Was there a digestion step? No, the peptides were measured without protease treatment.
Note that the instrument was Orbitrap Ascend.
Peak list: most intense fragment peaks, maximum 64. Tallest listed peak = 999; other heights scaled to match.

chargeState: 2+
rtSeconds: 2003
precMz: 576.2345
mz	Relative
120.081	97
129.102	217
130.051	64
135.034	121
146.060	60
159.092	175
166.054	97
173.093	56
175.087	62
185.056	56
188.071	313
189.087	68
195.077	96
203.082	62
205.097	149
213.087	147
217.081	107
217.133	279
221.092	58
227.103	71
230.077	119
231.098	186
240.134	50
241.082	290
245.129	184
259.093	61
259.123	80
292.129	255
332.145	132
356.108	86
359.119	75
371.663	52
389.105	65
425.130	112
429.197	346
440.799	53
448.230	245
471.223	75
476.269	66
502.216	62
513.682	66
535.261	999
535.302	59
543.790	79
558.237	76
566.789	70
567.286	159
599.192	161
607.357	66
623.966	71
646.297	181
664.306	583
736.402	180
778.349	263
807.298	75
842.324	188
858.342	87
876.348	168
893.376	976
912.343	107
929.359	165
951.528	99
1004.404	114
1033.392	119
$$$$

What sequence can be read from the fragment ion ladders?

Precursor m/z 576.2345 at 2+ works out to 1150.454 Da neutral mass.

In the y series, reading runs from the C-terminus and begins at water plus a proton (19.018):
y1 205.097: +186.079 = W
y2 292.129: +87.032 = S
y3 448.230: +156.101 = R
y4 535.261: +87.031 = S
y5 664.306: +129.045 = E
y6 778.349: +114.043 = N
y7 893.376: +115.027 = D
Final y -> MH+: 258.09 = possibly E + E

Reading, N- to C-terminus: (258.09 Da)DNESRSW (unresolved stretches are given as masses).

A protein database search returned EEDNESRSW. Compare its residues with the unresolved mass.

258.09 = EE (calculated 258.085)
Total: 1150.453 Da calculated, 1150.454 Da from the precursor.

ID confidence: confident
Identified fragments:
159.092 → immonium W
189.087 → internal-ES-CO
205.097 → y1+
217.081 → internal-ES
230.077 → internal-DN
231.098 → a2+
241.082 → b2-H2O+
259.093 → b2+
292.129 → y2+
356.108 → b3-H2O+
359.119 → internal-EDN
448.230 → y3+
535.261 → y4+
599.192 → b5-H2O+
646.297 → y5-H2O+
664.306 → y5+
778.349 → y6+
842.324 → b7-H2O+
876.348 → y7-NH3+
893.376 → y7+
929.359 → b8-H2O+
1004.404 → y8-H2O+